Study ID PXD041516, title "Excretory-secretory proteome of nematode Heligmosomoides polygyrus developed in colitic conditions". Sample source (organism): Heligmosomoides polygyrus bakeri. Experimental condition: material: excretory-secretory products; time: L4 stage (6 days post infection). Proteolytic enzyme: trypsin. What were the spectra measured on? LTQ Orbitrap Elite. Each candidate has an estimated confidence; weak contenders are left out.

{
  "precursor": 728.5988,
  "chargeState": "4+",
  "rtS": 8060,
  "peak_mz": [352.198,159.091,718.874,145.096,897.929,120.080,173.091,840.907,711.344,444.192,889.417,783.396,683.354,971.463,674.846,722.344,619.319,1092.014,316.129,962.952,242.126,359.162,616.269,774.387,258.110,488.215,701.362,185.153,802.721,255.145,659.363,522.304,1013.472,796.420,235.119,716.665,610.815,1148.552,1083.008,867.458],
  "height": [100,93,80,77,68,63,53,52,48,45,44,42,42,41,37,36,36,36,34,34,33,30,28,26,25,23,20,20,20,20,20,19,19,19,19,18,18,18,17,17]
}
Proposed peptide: TAWEQLGTTFNDEAQ(-17.03)QQLAHHGLPHV (0.10) or TAWEQLGTTFNDEAQQ(-17.03)QLAHHGLPHV (0.10) or TAWEQLGTTFNDEAQQQ(-17.03)LAHHGLPHV (0.10)
Neutral mass: 2910.366 Da
Interpreted peaks for the first candidate: 255.145 = y2, 352.198 = y3, 522.304 = y5, 659.363 = y6, 796.420 = y7, 867.458 = y8, 774.387 = y14^2+, 1092.014 = y20^2+, 1148.552 = y21^2+, 173.091 = b2, 488.215 = b4, 616.269 = b5, 701.362 = y13-NH3^2+, 1083.008 = y20-H2O^2+, 711.344 = b6-H2O, 145.096 = a2, 235.119 = int. PH, 258.110 = int. EQ, 316.129 = int. WE, 120.080 = immonium F, 159.091 = immonium W